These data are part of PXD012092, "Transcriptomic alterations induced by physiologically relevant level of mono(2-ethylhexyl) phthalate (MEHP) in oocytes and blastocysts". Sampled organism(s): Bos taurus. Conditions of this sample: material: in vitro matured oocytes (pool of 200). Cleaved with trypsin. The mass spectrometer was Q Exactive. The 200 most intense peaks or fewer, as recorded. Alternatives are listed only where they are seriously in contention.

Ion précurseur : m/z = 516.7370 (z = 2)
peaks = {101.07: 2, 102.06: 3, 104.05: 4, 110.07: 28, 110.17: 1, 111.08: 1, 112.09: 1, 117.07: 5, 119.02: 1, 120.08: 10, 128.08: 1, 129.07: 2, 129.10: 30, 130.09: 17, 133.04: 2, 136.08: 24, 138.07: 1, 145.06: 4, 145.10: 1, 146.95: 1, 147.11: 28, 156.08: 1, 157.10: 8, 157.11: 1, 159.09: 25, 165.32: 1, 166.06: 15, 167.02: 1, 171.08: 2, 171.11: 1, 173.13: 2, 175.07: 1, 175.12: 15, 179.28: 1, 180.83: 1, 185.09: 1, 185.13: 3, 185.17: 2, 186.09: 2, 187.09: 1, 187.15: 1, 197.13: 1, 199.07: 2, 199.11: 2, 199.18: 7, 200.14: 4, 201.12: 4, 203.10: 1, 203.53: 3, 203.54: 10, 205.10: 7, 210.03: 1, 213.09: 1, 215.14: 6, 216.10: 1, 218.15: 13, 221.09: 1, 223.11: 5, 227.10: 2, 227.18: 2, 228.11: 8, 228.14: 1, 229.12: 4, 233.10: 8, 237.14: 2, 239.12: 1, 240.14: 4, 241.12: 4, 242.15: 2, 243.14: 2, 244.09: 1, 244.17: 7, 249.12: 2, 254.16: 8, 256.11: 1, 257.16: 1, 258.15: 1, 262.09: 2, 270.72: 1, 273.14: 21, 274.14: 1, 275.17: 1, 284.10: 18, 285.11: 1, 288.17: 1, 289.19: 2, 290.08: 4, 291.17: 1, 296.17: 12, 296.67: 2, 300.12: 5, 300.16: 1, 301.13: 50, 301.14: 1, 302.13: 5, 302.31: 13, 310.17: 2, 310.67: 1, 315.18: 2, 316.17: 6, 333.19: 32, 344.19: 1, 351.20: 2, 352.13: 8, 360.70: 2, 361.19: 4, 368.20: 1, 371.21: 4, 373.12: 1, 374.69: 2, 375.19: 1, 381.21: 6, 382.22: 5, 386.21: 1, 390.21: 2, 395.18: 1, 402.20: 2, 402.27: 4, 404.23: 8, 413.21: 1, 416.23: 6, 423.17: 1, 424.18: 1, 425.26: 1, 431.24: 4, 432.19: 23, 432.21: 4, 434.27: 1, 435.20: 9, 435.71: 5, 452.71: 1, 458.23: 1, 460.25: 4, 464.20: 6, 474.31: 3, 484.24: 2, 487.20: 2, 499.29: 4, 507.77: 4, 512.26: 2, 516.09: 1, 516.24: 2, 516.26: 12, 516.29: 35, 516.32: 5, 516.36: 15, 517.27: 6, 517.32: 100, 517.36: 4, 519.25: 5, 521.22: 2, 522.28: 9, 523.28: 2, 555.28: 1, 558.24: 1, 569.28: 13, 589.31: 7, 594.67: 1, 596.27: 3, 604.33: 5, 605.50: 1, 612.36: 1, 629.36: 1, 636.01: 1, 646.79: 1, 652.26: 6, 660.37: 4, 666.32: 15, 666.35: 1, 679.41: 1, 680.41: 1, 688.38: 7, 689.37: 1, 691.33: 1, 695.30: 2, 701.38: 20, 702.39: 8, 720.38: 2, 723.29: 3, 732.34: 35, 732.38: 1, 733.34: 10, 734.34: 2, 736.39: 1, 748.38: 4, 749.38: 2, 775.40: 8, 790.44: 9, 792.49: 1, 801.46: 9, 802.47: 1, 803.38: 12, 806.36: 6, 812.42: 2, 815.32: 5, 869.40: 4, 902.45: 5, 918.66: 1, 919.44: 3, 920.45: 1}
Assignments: 147.11 y1 +K; 218.15 y2 +A; 381.21 y3 +Y; 512.26 y4 +M; 569.28 y5 +G; 732.34 y6 +Y; 869.40 y7 +H; 435.20 y7^2+; 301.13 b2 +YH; 464.20 b3 +Y; 521.22 b4 +G; 652.26 b5 +M; 815.32 b6 +Y; 129.10 y1-H2O; 130.09 y1-NH3; 200.14 y2-H2O; 201.12 y2-NH3; 273.14 a2; 352.13 YGM internal; 423.17 GMYA internal; 104.05 imm(M); 110.07 imm(H); 136.08 imm(Y); 111.08 imm(H) isotope; 274.14 a2 isotope; 302.13 b2 isotope; 435.71 y7^2+ isotope; 733.34 y6 isotope; 734.34 y6 2nd isotope
Ranked matches:
1. YHYGMYAK: 0.99
PTMs: none; Molecular formula: C49H65N11O12S; Theoretical neutral mass: 1031.4535 Da; Mass error: +5.8 ppm; Bond coverage: 7 of 7; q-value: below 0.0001; Protein's organism: Bos taurus; Neutral mass: 1031.459 Da